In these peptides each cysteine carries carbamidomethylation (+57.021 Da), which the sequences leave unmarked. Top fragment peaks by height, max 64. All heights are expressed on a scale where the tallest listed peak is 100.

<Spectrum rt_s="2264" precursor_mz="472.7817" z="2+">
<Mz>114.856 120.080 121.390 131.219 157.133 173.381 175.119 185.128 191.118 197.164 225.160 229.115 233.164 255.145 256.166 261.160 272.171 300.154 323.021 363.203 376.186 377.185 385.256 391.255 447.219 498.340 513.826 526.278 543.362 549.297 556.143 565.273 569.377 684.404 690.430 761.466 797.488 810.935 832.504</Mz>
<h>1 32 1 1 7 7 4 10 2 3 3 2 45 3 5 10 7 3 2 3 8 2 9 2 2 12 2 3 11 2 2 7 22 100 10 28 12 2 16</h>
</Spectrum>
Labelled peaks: 120.080 -> imm F; 175.119 -> y1+; 233.164 -> a2+; 255.145 -> y2-NH3+; 261.160 -> b2+; 272.171 -> y2+; 300.154 -> internal LDA; 376.186 -> b3+; 385.256 -> y3+; 447.219 -> b4+; 498.340 -> y4+; 569.377 -> y5+; 684.404 -> y6+; 797.488 -> y7+
Candidates: {"FLDALLPR": 0.99}
Modifications: none
Molecular formula: C45H73N11O11
Precursor error: -0.3 ppm
Matched intensity: 67%
Bond coverage: 7 of 7
Organism: Ferrimicrobium acidiphilum
Observed mass: 943.549 Da
Order taken from the database: none
Likely interfering peptide: IAAFAALLR, 2+, precursor 473.30. Ions: 185.128 -> b2+; 256.166 -> b3+; 543.362 -> y5+; 690.430 -> y6+; 761.466 -> y7+; 832.504 -> y8+

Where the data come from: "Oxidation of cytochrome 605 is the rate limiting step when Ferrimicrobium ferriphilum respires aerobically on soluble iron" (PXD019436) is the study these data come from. Source species: Ferrimicrobium acidiphilum DSM 19497. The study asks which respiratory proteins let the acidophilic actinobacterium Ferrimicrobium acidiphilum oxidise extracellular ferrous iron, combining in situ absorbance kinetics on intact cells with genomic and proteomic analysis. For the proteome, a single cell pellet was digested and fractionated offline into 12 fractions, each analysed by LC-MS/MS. Sample conditions: strain: DSM 19497; material: cells. The protease here was trypsin. Setup: Orbitrap Fusion, HCD.